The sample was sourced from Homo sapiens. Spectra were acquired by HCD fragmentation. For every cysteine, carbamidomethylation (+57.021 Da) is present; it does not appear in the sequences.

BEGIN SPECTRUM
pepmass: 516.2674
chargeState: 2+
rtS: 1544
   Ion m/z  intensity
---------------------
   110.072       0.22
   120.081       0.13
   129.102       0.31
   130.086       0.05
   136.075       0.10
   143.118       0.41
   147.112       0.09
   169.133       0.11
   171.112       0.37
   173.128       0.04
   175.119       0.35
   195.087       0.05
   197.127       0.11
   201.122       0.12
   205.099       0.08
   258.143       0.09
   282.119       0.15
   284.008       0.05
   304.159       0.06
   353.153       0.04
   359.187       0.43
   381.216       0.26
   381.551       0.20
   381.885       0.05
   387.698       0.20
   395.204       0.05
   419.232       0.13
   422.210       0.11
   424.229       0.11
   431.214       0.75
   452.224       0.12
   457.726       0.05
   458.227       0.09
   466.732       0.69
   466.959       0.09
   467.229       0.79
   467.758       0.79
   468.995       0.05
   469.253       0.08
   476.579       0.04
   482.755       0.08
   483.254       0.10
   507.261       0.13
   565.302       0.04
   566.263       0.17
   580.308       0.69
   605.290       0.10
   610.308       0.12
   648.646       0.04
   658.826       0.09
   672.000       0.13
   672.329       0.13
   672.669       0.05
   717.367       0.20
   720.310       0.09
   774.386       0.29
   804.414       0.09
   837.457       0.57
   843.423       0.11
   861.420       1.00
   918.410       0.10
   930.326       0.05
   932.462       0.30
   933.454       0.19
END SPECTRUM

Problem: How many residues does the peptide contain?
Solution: 9 residues long.

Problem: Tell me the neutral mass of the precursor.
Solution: 1030.520 Da, the result of (m/z minus 1.00728) times 2.

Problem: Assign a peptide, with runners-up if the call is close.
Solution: VASGHLYER [0.99]

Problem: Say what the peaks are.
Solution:
mz,ion
861.420,y7
467.229,y3
431.214,y7^2+
580.308,y4
466.732,y8^2+
359.187,y5^2+
143.118,a2
171.112,b2
175.119,y1
932.462,y8
774.386,y6
110.072,immonium H
717.367,y5
387.698,y6^2+
282.119,int. SGH
507.261,precursor-H2O^2+
452.224,b5
422.210,y7-H2O^2+
424.229,a5
136.075,immonium Y
258.143,b3
304.159,y2
457.726,y8-H2O^2+
395.204,int. SGHL
195.087,int. GH
565.302,b6
353.153,int. ASGH

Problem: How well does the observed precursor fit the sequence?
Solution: We calculate m/z 516.2671, so the error is +0.6 ppm.

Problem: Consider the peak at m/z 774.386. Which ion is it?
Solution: The peak at m/z 774.386 comes from y6, that is, the last 6 residues (GHLYER), charge 1+.

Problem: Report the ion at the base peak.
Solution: The identity of the m/z 861.420 peak is y7: the last 7 residues (SGHLYER), charge 1+.